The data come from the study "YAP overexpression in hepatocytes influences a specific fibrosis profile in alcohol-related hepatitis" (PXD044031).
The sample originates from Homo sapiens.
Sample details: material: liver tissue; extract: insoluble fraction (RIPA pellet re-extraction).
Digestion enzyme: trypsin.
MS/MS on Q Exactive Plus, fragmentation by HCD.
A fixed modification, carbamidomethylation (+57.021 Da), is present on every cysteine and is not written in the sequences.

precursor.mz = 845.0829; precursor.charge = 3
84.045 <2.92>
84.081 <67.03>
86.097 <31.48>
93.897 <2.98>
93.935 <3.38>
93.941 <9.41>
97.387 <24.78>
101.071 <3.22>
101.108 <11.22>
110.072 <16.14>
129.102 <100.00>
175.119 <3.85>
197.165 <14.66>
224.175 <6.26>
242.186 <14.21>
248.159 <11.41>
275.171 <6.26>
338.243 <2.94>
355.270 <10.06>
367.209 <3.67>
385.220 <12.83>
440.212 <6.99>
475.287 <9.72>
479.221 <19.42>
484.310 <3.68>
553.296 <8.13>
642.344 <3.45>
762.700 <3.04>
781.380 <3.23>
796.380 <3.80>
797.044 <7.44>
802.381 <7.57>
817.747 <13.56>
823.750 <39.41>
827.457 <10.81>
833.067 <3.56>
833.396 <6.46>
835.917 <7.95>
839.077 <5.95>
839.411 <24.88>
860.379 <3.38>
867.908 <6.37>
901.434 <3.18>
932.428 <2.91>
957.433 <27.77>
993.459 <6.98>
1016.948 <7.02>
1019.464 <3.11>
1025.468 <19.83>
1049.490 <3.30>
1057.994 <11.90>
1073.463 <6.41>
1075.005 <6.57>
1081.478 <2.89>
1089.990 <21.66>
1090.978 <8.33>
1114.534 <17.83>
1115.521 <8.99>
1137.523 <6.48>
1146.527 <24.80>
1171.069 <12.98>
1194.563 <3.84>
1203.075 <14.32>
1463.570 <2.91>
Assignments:
| m/z | ion |
|---|---|
| 248.16 | y2 |
| 385.22 | y3 |
| 867.91 | y15++ |
| 932.43 | y16++ |
| 1025.47 | y18++ |
| 1089.99 | y19++ |
| 1146.53 | y20++ |
| 1203.08 | y21++ |
| 802.38 | y21+++ |
| 242.19 | b2 |
| 355.27 | b3 |
| 484.31 | b4 |
| 901.43 | b16++ |
| 1075.01 | b19++ |
| 129.10 | y1-H2O |
| 367.21 | y3-H2O |
| 957.43 | y8-NH3 |
| 479.22 | y8-NH3++ |
| 1016.95 | y18-NH3++ |
| 1057.99 | y19-CH4SO++ |
| 1081.48 | y19-NH3++ |
| 1114.53 | y20-CH4SO++ |
| 1137.52 | y20-H2O++ |
| 1171.07 | y21-CH4SO++ |
| 1194.56 | y21-NH3++ |
| 224.18 | b2-H2O |
| 338.24 | b3-NH3 |
| 835.92 | b15-NH3++ |
| 101.11 | a1 |
| 823.75 | parent-CH4SO+++ |
| 839.08 | parent-H2O+++ |
| 839.41 | parent-NH3+++ |
| 84.05 | imm(E-H2O) |
| 84.08 | imm(K-NH3) |
| 86.10 | imm(L/I) |
| 101.07 | imm(Q) |
| 110.07 | imm(H) |
ID: KLLEGEESRLESGMQNM[Oxidation]SIHTK (85%); or something else (15%)
Chemical formula: C104H177N31O38S2 | Precursor mass error: -1.7 ppm | Bond coverage: 9 of 21 | From protein: Keratin, type II cytoskeletal 8 (KRT8, P05787)